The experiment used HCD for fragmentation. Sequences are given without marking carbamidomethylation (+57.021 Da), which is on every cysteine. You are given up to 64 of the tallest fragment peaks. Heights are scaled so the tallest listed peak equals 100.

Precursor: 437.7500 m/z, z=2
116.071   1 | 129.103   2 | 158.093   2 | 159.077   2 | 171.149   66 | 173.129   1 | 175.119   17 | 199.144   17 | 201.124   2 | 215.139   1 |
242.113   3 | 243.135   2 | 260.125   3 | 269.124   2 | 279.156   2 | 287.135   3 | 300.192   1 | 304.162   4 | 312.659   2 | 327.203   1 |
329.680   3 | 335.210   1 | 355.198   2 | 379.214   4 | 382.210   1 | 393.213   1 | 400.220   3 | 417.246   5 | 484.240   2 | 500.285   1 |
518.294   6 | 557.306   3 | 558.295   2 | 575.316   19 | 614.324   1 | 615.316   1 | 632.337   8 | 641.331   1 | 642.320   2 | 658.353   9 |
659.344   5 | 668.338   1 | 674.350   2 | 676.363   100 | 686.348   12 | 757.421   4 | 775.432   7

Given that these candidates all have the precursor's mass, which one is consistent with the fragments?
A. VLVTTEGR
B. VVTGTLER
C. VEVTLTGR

Choice B, VVTGTLER.

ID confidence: probable
Fragment matches: 175.119 (y1); 304.162 (y2); 417.246 (y3); 518.294 (y4); 575.316 (y5); 676.363 (y6); 775.432 (y7); 199.144 (b2); 300.192 (b3); 158.093 (y1-NH3); 287.135 (y2-NH3); 400.220 (y3-NH3); 500.285 (y4-H2O); 557.306 (y5-H2O); 558.295 (y5-NH3); 279.156 (y5-H2O²⁺); 658.353 (y6-H2O); 329.680 (y6-H2O²⁺); 757.421 (y7-H2O); 379.214 (y7-H2O²⁺); 171.149 (a2); 159.077 (int TG); 173.129 (int VT-CO); 201.124 (int VT); 215.139 (int TL); 242.113 (int TGT-H2O); 243.135 (int LE); 260.125 (int TGT)